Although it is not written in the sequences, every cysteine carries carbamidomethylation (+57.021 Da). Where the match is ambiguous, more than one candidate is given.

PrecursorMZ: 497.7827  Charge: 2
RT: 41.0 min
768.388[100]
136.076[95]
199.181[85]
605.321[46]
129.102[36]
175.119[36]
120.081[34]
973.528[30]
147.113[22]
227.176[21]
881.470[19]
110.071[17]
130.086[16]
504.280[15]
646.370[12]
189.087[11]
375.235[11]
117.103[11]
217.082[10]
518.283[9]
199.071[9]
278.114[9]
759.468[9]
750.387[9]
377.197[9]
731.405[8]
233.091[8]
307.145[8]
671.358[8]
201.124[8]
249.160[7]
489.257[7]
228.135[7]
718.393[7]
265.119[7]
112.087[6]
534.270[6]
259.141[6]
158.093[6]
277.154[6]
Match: LLYTEVTR
Chance of being right: 0.99
Modifications: none | Molecular formula: C45H75N11O14 | Monoisotopic mass: 993.5495 Da | Explained intensity: 61% | Backbone bonds with an ion: 6 of 7 | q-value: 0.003 | Neutral mass: 993.551 Da | Termini: one end was not made by the enzyme
Peak labels:
- 112.087: immonium R-NH3
- 136.076: immonium Y
- 158.093: y1-NH3
- 175.119: y1
- 199.181: a2
- 201.124: int VT
- 227.176: b2
- 249.160: int LY-CO
- 259.141: y2-NH3
- 265.119: int YT
- 277.154: int LY
- 375.235: y3
- 504.280: y4
- 605.321: y5
- 750.387: y6-H2O
- 768.388: y6
- 881.470: y7

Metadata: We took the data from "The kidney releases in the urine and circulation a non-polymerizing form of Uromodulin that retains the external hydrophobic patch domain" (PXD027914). Species: Homo sapiens. Conditions of this sample: material: urine; method: Orbitrap Exploris 480, FAIMS 3 compensation voltages, 180 min gradient. The proteins were cleaved with trypsin. Peptide fragmentation: HCD.